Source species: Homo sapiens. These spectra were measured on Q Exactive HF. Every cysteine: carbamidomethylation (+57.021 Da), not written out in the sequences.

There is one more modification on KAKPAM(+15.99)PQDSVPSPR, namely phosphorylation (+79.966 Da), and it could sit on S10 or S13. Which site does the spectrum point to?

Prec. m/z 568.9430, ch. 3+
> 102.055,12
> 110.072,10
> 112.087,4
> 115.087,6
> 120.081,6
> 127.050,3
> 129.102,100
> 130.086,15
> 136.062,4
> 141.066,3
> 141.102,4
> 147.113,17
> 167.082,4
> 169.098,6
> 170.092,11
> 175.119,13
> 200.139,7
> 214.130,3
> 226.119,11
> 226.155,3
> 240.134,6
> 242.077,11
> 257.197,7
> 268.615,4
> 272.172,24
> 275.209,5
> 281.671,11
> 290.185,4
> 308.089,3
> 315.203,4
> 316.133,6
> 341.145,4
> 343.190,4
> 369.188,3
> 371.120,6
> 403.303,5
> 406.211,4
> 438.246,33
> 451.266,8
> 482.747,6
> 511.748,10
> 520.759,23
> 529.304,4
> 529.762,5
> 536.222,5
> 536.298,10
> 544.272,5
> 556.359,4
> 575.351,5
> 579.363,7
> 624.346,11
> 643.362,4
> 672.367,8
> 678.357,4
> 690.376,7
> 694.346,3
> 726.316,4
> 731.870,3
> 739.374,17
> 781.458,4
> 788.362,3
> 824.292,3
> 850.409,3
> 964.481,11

The modification resides on S13; written in full, KAKPAM(+15.99)PQDSVPS(+79.97)PR. Modification at S13 explains y4++ at 268.615 and y4+ at 536.222; modification at S10 does not.

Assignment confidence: near certain
Explained peaks: y4-H3PO4+ = 438.246; y2+ = 272.172; y7-H3PO4+ = 739.374; y1+ = 175.119; y6-H3PO4+ = 624.346; y9-H3PO4+ = 964.481; b2+ = 200.139; b6-CH4SO+ = 579.363; y9-H3PO4++ = 482.747; internal-PAM(+15.99) = 316.133; y4+ = 536.222; y4++ = 268.615; immonium R-NH3 = 112.087; internal-PQD = 341.145; b6+ = 643.362